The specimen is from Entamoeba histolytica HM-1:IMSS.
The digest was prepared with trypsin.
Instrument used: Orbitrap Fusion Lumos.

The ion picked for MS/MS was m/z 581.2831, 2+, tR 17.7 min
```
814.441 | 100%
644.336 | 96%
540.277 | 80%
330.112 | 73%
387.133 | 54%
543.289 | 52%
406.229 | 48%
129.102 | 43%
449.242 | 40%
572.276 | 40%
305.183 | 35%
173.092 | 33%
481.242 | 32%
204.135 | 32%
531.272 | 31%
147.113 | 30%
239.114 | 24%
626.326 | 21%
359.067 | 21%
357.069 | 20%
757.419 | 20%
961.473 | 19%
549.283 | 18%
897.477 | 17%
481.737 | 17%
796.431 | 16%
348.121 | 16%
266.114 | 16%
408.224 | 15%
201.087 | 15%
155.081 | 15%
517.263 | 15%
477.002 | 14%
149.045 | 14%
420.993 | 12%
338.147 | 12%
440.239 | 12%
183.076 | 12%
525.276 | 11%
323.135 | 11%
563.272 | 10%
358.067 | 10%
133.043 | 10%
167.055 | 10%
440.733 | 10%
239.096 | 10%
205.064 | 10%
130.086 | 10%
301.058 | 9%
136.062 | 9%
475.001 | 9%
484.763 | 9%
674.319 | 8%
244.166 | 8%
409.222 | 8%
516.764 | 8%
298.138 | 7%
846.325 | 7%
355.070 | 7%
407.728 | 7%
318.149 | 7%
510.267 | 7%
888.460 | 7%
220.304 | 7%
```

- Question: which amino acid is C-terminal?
  Lysine [K].

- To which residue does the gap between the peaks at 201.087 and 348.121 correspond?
  The gap equals 147.034 and corresponds to methionine (M) with oxidation, which has a residue mass of 147.035.

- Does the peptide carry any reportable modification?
  Yes: oxidation on M3.

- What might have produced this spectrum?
  1. EAM[Oxidation]GLTHTTGK (0.99)

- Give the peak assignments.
  y1-H2O 129.102
y1-NH3 130.086
y1 147.113
a2 173.092
b2-H2O 183.076
b2 201.087
y2 204.135
int. M[Oxidation]G 205.064
int. TH 239.114
y3 305.183
int. M[Oxidation]GL 318.149
b3-H2O 330.112
b3 348.121
b4-H2O 387.133
y4 406.229
y8 2+ 407.728
int. GLTH 409.222
y9-CH4SO 2+ 449.242
y9 2+ 481.242
y10-CH4SO 2+ 484.763
y10 2+ 516.764
y5-H2O 525.276
y5 543.289
p-CH4SO 2+ 549.283
p-H2O 2+ 572.276
y6-H2O 626.326
y6 644.336
y7 757.419
y8-H2O 796.431
y8 814.441
y9-CH4SO 897.477
y9 961.473

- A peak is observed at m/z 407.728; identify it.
  What appears at m/z 407.728 is y8 2+, namely the last 8 residues (GLTHTTGK), charge 2+.